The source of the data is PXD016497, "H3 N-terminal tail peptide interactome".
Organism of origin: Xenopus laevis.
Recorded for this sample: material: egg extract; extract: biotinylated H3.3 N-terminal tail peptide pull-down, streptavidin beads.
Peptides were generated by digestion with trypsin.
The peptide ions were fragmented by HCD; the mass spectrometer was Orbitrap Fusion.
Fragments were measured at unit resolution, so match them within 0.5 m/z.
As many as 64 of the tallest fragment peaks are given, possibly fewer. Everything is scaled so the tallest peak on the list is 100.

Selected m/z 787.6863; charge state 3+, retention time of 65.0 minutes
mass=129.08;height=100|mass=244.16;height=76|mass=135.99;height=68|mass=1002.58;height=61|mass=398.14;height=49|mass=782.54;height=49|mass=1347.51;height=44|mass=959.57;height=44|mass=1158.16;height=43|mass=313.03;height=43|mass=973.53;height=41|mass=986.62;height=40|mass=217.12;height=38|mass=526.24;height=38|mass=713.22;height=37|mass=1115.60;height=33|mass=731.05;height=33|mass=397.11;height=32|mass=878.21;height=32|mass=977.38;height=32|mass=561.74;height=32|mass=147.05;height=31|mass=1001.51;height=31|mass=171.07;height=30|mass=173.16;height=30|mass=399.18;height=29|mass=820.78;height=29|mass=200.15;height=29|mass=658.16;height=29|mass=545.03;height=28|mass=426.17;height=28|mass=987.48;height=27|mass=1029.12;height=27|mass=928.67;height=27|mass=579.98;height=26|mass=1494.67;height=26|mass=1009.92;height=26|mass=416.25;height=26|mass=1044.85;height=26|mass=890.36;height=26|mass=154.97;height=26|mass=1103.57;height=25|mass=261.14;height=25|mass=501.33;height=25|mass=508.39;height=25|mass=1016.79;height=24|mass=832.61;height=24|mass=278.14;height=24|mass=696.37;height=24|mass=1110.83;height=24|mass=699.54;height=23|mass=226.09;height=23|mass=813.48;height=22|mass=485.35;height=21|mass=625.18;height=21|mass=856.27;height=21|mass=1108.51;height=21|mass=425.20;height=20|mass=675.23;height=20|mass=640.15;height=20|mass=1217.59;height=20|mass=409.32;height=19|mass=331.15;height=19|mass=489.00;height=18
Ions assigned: 147.05: y1 +K, 261.14: y2 +N, 398.14: y3 +H, 526.24: y4 +Q, 625.18: y5 +V, 973.53: y8 +NFS, 1217.59: y10 +DE, 820.78: y13 2+ +FFE, 878.21: y15 2+ +GG, 959.57: y16 2+ +Y, 640.15: y16 3+, 244.16: b3 +GGE, 331.15: b4 +S, 508.39: b10 2+, 129.08: y1-H2O, 226.09: b3-H2O, 426.17: b5-H2O, 313.03: b4-H2O or y5 2+, 135.99: imm Y
Top candidate: GGESIYGGFFEDENFSVQHNK
Match confidence: confident, 99%
Lower-ranked matches: none in contention
Theoretical neutral mass: 2360.0346 Da
Mass error: +1.1 ppm
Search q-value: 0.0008
Neutral mass: 2360.037 Da
Order taken from the database: G1-E3, D12-E13, N14-S16